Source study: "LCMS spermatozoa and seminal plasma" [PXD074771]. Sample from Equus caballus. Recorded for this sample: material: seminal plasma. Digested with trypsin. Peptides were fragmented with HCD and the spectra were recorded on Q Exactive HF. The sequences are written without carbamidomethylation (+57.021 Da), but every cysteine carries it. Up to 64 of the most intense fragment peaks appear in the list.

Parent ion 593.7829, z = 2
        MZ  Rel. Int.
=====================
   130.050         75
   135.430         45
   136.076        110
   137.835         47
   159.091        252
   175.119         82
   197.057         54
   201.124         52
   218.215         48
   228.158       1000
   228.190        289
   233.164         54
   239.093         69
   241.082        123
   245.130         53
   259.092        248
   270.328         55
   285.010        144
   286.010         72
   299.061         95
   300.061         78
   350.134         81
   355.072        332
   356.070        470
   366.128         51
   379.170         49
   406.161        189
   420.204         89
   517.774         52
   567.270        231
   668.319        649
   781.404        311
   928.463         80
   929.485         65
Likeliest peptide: [Formyl]-TEFLTFMNR 0.85
Theoretical neutral mass: 1185.5488 Da; Share of listed intensity explained: 36%; Bond coverage: 7 of 8; Organism: Equus caballus; Measured neutral mass: 1185.551 Da; Order not shown by the fragments: M7-N8
What each peak is:
175.119  y1
420.204  y3
567.270  y4
668.319  y5
781.404  y6
928.463  y7
130.050  b1
259.092  b2
406.161  b3
241.082  b2-H2O